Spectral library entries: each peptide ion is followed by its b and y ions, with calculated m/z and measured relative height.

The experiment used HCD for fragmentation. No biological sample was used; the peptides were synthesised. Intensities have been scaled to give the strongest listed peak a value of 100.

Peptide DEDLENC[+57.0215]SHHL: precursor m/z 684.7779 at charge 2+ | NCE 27
m/z 132.102 intensiteit 1 <y1>
m/z 245.077 intensiteit 35 <b2>
m/z 269.161 intensiteit 13 <y2>
m/z 360.104 intensiteit 100 <b3>
m/z 384.166 intensiteit 2 <y6++>
m/z 406.220 intensiteit 9 <y3>
m/z 448.688 intensiteit 4 <y7++>
m/z 473.188 intensiteit 17 <b4>
m/z 493.252 intensiteit 14 <y4>
m/z 505.230 intensiteit 21 <y8++>
m/z 562.743 intensiteit 38 <y9++>
m/z 602.230 intensiteit 10 <b5>
m/z 619.231 intensiteit 9 <b10++>
m/z 627.264 intensiteit 11 <y10++>
m/z 653.282 intensiteit 21 <y5>
m/z 716.273 intensiteit 2 <b6>
m/z 767.325 intensiteit 59 <y6>
m/z 876.304 intensiteit 3 <b7>
m/z 896.368 intensiteit 68 <y7>
m/z 1009.452 intensiteit 21 <y8>
m/z 1100.395 intensiteit 2 <b9>
m/z 1124.479 intensiteit 27 <y9>
m/z 1237.454 intensiteit 1 <b10>

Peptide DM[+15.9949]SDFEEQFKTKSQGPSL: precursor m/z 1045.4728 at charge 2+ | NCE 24
m/z 263.070 intensiteit 14 <b2>
m/z 316.187 intensiteit 53 <y3>
m/z 350.102 intensiteit 14 <b3>
m/z 373.208 intensiteit 72 <y4>
m/z 465.129 intensiteit 32 <b4>
m/z 501.267 intensiteit 17 <y5>
m/z 588.299 intensiteit 50 <y6>
m/z 612.197 intensiteit 17 <b5>
m/z 716.394 intensiteit 34 <y7>
m/z 739.878 intensiteit 8 <y13++>
m/z 741.240 intensiteit 22 <b6>
m/z 813.412 intensiteit 100 <y14++>
m/z 817.441 intensiteit 67 <y8>
m/z 859.372 intensiteit 38 <b14++>
m/z 870.282 intensiteit 29 <b7>
m/z 870.926 intensiteit 25 <y15++>
m/z 887.883 intensiteit 26 <b15++>
m/z 914.442 intensiteit 75 <y16++>
m/z 936.409 intensiteit 10 <b16++>
m/z 945.536 intensiteit 56 <y9>
m/z 979.925 intensiteit 37 <b17++>
m/z 987.959 intensiteit 96 <y17++>
m/z 998.341 intensiteit 24 <b8>
m/z 1092.605 intensiteit 49 <y10>
m/z 1145.409 intensiteit 24 <b9>
m/z 1220.663 intensiteit 22 <y11>
m/z 1349.706 intensiteit 13 <y12>

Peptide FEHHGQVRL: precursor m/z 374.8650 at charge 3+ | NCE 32
m/z 132.102 intensiteit 2 <y1>
m/z 276.122 intensiteit 3 <b4++>
m/z 277.118 intensiteit 2 <b2>
m/z 288.203 intensiteit 5 <y2>
m/z 355.209 intensiteit 53 <y6++>
m/z 387.271 intensiteit 13 <y3>
m/z 414.177 intensiteit 5 <b3>
m/z 423.738 intensiteit 21 <y7++>
m/z 488.260 intensiteit 6 <y8++>
m/z 515.330 intensiteit 9 <y4>
m/z 572.352 intensiteit 100 <y5>
m/z 709.410 intensiteit 88 <y6>

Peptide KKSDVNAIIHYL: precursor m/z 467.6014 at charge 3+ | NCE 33
m/z 129.102 intensiteit 43 <b2++>
m/z 132.102 intensiteit 31 <y1>
m/z 230.132 intensiteit 15 <b4++>
m/z 257.197 intensiteit 11 <b2>
m/z 279.666 intensiteit 6 <b5++>
m/z 295.165 intensiteit 31 <y2>
m/z 329.700 intensiteit 13 <y5++>
m/z 336.687 intensiteit 7 <b6++>
m/z 344.229 intensiteit 3 <b3>
m/z 372.206 intensiteit 12 <b7++>
m/z 422.240 intensiteit 1 <y7++>
m/z 428.748 intensiteit 5 <b8++>
m/z 432.224 intensiteit 100 <y3>
m/z 459.256 intensiteit 31 <b4>
m/z 529.287 intensiteit 1 <y9++>
m/z 545.308 intensiteit 69 <y4>
m/z 553.819 intensiteit 7 <b10++>
m/z 558.325 intensiteit 21 <b5>
m/z 636.851 intensiteit 1 <y11++>
m/z 658.392 intensiteit 24 <y5>
m/z 672.367 intensiteit 10 <b6>
m/z 729.429 intensiteit 19 <y6>
m/z 743.405 intensiteit 18 <b7>
m/z 843.472 intensiteit 5 <y7>
m/z 856.489 intensiteit 4 <b8>
m/z 969.573 intensiteit 5 <b9>

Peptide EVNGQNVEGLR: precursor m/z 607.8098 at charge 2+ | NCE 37
m/z 175.119 intensiteit 42 <y1>
m/z 229.118 intensiteit 20 <b2>
m/z 288.203 intensiteit 6 <y2>
m/z 343.161 intensiteit 5 <b3>
m/z 345.224 intensiteit 81 <y3>
m/z 400.183 intensiteit 5 <b4>
m/z 474.267 intensiteit 81 <y4>
m/z 528.241 intensiteit 1 <b5>
m/z 573.336 intensiteit 45 <y5>
m/z 642.284 intensiteit 1 <b6>
m/z 687.378 intensiteit 100 <y6>
m/z 815.437 intensiteit 24 <y7>
m/z 872.458 intensiteit 72 <y8>
m/z 986.501 intensiteit 95 <y9>
m/z 1085.570 intensiteit 1 <y10>

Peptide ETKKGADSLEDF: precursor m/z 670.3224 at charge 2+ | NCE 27
m/z 166.086 intensiteit 29 <y1>
m/z 231.098 intensiteit 4 <b2>
m/z 281.113 intensiteit 48 <y2>
m/z 359.193 intensiteit 1 <b3>
m/z 410.156 intensiteit 11 <y3>
m/z 465.748 intensiteit 4 <b9++>
m/z 487.287 intensiteit 3 <b4>
m/z 530.269 intensiteit 23 <b10++>
m/z 544.309 intensiteit 2 <b5>
m/z 555.277 intensiteit 5 <y10++>
m/z 587.783 intensiteit 100 <b11++>
m/z 605.801 intensiteit 13 <y11++>
m/z 610.272 intensiteit 4 <y5>
m/z 615.346 intensiteit 4 <b6>
m/z 725.299 intensiteit 1 <y6>
m/z 730.373 intensiteit 11 <b7>
m/z 817.405 intensiteit 5 <b8>
m/z 853.357 intensiteit 2 <y8>
m/z 930.489 intensiteit 17 <b9>
m/z 981.452 intensiteit 5 <y9>
m/z 1059.532 intensiteit 20 <b10>
m/z 1109.547 intensiteit 3 <y10>
m/z 1174.559 intensiteit 6 <b11>

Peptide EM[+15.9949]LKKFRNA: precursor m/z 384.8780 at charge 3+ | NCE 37
m/z 360.199 intensiteit 26 <y3>
m/z 382.232 intensiteit 15 <y6++>
m/z 438.774 intensiteit 10 <y7++>
m/z 507.267 intensiteit 100 <y4>
m/z 635.362 intensiteit 87 <y5>
m/z 763.457 intensiteit 22 <y6>

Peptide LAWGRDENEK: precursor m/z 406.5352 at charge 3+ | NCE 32
m/z 147.113 intensiteit 39 <y1>
m/z 185.128 intensiteit 24 <b2>
m/z 276.155 intensiteit 10 <y2>
m/z 371.208 intensiteit 1 <b3>
m/z 390.198 intensiteit 9 <y3>
m/z 395.688 intensiteit 1 <y6++>
m/z 424.199 intensiteit 28 <y7++>
m/z 517.239 intensiteit 100 <y8++>
m/z 519.241 intensiteit 8 <y4>
m/z 536.246 intensiteit 1 <b9++>
m/z 552.757 intensiteit 89 <y9++>
m/z 634.268 intensiteit 4 <y5>
m/z 790.369 intensiteit 1 <y6>
m/z 847.390 intensiteit 21 <y7>
m/z 1033.470 intensiteit 2 <y8>

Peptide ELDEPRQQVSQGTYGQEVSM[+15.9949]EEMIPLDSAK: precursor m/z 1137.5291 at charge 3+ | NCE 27
m/z 147.113 intensiteit 4 <y1>
m/z 218.150 intensiteit 2 <y2>
m/z 305.182 intensiteit 8 <y3>
m/z 420.209 intensiteit 5 <y4>
m/z 533.293 intensiteit 4 <y5>
m/z 630.346 intensiteit 100 <y6>
m/z 734.855 intensiteit 2 <b13++>
m/z 740.357 intensiteit 3 <b6>
m/z 743.430 intensiteit 10 <y7>
m/z 844.897 intensiteit 2 <b15++>
m/z 868.416 intensiteit 3 <b7>
m/z 874.470 intensiteit 7 <y8>
m/z 973.448 intensiteit 7 <b17++>
m/z 996.474 intensiteit 6 <b8>
m/z 1003.513 intensiteit 5 <y9>
m/z 1022.982 intensiteit 4 <b18++>
m/z 1095.543 intensiteit 19 <b9>
m/z 1132.555 intensiteit 10 <y10>
m/z 1158.522 intensiteit 2 <y21++>
m/z 1182.575 intensiteit 9 <b10>
m/z 1279.591 intensiteit 7 <y11>
m/z 1310.634 intensiteit 9 <b11>
m/z 1334.579 intensiteit 3 <b23++>
m/z 1366.623 intensiteit 22 <y12>
m/z 1465.691 intensiteit 9 <y13>
m/z 1468.703 intensiteit 6 <b13>
m/z 1594.734 intensiteit 3 <y14>
m/z 1631.766 intensiteit 5 <b14>
m/z 1779.814 intensiteit 3 <y16>

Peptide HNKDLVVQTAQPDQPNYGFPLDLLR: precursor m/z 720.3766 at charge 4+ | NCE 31
m/z 175.119 intensiteit 13 <y1>
m/z 363.729 intensiteit 32 <y6++>
m/z 401.287 intensiteit 10 <y3>
m/z 467.759 intensiteit 4 <b8++>
m/z 495.231 intensiteit 5 <b4>
m/z 516.314 intensiteit 13 <y4>
m/z 518.283 intensiteit 7 <b9++>
m/z 553.801 intensiteit 11 <b10++>
m/z 604.327 intensiteit 5 <y10++>
m/z 608.315 intensiteit 5 <b5>
m/z 617.831 intensiteit 42 <b11++>
m/z 629.398 intensiteit 8 <y5>
m/z 652.854 intensiteit 30 <y11++>
m/z 723.870 intensiteit 15 <b13++>
m/z 726.451 intensiteit 100 <y6>
m/z 787.900 intensiteit 34 <b14++>
m/z 788.397 intensiteit 33 <b21+++>
m/z 806.452 intensiteit 12 <b7>
m/z 836.426 intensiteit 6 <b15++>
m/z 873.519 intensiteit 19 <y7>
m/z 893.448 intensiteit 14 <b16++>
m/z 930.541 intensiteit 54 <y8>
m/z 1003.490 intensiteit 9 <b18++>
m/z 1093.604 intensiteit 13 <y9>
m/z 1106.595 intensiteit 11 <b10>
m/z 1207.647 intensiteit 7 <y10>
m/z 1234.654 intensiteit 11 <b11>
m/z 1304.700 intensiteit 14 <y11>